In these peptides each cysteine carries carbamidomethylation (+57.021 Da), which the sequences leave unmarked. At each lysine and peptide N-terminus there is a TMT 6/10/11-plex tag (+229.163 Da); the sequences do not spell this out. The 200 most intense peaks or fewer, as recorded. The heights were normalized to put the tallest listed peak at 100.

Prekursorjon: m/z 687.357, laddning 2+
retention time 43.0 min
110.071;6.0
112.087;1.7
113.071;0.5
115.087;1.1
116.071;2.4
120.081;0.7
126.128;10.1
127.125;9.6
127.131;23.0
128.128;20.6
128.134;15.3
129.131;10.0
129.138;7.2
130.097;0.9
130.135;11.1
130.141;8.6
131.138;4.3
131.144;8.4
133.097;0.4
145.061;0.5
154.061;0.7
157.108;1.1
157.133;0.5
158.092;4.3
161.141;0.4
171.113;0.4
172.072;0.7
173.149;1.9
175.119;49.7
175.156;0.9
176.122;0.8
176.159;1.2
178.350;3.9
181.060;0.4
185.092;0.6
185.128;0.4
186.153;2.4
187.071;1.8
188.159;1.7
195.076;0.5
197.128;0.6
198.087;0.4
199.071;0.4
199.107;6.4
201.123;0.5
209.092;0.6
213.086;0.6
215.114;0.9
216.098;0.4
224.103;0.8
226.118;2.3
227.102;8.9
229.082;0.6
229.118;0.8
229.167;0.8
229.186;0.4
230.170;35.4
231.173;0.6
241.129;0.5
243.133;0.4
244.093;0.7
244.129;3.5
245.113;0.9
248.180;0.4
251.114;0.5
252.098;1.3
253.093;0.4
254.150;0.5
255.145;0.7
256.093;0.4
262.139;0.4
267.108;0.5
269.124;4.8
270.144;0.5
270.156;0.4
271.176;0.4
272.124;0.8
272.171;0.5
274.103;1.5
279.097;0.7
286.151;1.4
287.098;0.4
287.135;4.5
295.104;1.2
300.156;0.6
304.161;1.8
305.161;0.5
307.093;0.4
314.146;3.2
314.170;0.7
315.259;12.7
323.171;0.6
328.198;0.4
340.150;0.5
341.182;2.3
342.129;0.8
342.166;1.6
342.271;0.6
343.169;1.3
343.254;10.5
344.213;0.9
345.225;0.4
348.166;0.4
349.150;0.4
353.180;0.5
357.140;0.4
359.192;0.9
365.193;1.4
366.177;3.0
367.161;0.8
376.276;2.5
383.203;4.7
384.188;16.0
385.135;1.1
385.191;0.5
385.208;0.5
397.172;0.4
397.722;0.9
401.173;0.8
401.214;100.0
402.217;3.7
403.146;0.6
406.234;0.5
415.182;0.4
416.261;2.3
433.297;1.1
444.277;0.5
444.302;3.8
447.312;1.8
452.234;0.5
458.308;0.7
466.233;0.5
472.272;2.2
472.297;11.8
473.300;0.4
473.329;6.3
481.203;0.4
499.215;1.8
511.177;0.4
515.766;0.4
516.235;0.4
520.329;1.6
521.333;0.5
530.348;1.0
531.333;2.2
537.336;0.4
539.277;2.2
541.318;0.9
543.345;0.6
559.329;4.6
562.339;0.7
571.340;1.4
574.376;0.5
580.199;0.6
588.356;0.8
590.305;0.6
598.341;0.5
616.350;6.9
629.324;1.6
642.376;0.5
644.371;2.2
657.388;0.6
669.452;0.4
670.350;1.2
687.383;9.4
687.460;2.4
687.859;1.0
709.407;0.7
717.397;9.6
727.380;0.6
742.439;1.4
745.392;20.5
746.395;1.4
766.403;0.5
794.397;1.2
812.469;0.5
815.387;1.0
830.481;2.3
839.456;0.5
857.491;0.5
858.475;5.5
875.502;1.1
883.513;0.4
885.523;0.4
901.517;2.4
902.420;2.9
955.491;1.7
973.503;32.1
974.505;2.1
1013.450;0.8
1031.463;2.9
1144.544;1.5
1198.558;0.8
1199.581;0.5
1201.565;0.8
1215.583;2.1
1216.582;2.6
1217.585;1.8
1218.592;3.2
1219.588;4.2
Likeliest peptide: IESGELDPER
Chance of being right: 99%
Other contenders: -
Modified residues: only the fixed ones
Explained intensity: 77%
Cleavages seen: 9 of 9
Observed mass: 1372.699 Da
Order taken from the database: none
Marked peaks:
immonium R-NH3: 112.087
reporter ion: 126.128
reporter ion: 127.125
reporter ion: 127.131
reporter ion: 128.128
reporter ion: 128.134
reporter ion: 129.131
reporter ion: 129.138
reporter ion: 130.135
reporter ion: 130.141
reporter ion: 131.138
reporter ion: 131.144
int(SG): 145.061
y1-H2O: 157.108
y1-NH3: 158.092
y1: 175.119
y1 13C: 176.122
int(DP-CO): 185.092
int(GE): 187.071
int(PE-CO): 199.107
int(LD-CO): 201.123
int(PE-H2O): 209.092
int(DP): 213.086
int(PE): 227.102
int(LD): 229.118
tag ion: 230.170
tag ion 13C: 231.173
int(EL): 243.133
int(ESG-H2O): 256.093
int(ESG): 274.103
y2-H2O: 286.151
y2-NH3: 287.135
int(GEL): 300.156
y2: 304.161
a1: 315.259
int(DPE): 342.129
b1: 343.254
y3-H2O: 383.203
y3-NH3: 384.188
y3-NH3 13C: 385.191
y3: 401.214
y3 13C: 402.217
int(ESGE): 403.146
int(GELD): 415.182
a2: 444.302
b2: 472.297
b2 13C: 473.300
y4-NH3: 499.215
a3: 531.333
b3-H2O: 541.318
b3: 559.329
a4: 588.356
b4-H2O: 598.341
b4: 616.350
y5: 629.324
a5: 717.397
b5-H2O: 727.380
b5: 745.392
b5 13C: 746.395
y7: 815.387
a6: 830.481
b6: 858.475
y8: 902.420
b7-H2O: 955.491
b7: 973.503
b7 13C: 974.505
y9-H2O: 1013.450
y9: 1031.463

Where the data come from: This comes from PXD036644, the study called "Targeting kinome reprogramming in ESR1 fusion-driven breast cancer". The study's record names Homo sapiens and Mus musculus. Sample details: material: patient-derived xenograft tumor; clinical group: ER-positive breast cancer; fraction: 05. Protease for the digest: trypsin. The measurements used LTQ Orbitrap as the mass spectrometer and HCD for fragmentation.